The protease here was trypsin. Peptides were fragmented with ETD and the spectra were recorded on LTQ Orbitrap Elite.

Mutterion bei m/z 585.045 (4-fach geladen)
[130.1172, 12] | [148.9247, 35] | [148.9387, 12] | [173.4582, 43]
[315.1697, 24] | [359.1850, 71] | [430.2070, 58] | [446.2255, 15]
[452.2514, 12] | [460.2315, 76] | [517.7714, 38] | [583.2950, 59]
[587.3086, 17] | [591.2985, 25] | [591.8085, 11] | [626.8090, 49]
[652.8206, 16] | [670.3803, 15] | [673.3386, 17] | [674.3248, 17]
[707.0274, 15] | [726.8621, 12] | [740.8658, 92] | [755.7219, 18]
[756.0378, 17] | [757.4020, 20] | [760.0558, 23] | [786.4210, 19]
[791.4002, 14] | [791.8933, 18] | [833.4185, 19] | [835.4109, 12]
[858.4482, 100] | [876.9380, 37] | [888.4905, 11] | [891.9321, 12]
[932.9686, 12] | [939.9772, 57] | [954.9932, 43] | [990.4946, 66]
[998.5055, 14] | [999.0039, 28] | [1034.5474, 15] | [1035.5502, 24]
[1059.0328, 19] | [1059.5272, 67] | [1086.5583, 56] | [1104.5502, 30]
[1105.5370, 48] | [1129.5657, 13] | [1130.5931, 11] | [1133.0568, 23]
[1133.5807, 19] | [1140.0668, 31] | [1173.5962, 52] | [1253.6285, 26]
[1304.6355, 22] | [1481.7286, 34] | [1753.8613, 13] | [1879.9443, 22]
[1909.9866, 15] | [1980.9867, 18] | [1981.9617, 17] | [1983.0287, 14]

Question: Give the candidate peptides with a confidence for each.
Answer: {"GFHTIPSTDISMFTLSRDPSK": "secure, 99%"}

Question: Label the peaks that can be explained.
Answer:
359.1850 → c3
430.2070 → z4
446.2255 → y4
460.2315 → c4
517.7714 → z9(2+)
583.2950 → z10(2+)
587.3086 → c11(2+)
626.8090 → z11(2+)
652.8206 → c12(2+)
670.3803 → c6
673.3386 → z6
740.8658 → z13(2+)
757.4020 → c7
786.4210 → z7
791.4002 → z14(2+)
833.4185 → c15(2+)
858.4482 → c8
876.9380 → c16(2+)
939.9772 → z17(2+)
954.9932 → c17(2+)
990.4946 → z18(2+)
1034.5474 → z9
1035.5502 → z9+H
1059.0328 → z19(2+)
1086.5583 → c10
1104.5502 → c20(2+)
1173.5962 → c11
1253.6285 → z11+H
1304.6355 → c12
1481.7286 → z13+H
1879.9443 → z17+H

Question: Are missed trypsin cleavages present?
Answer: Yes; the enzyme missed 1, after R17.

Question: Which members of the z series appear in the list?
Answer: z4, z6, z7, z9, z10, z11, z13, z14, z17, z18 and z19.

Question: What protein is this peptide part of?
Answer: Voltage-dependent calcium channel gamma-3 subunit (Cacng3, Q9JJV5), residues 253 to 273.

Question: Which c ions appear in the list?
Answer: c3, c4, c6, c7, c8, c10, c11, c12, c15, c16, c17 and c20.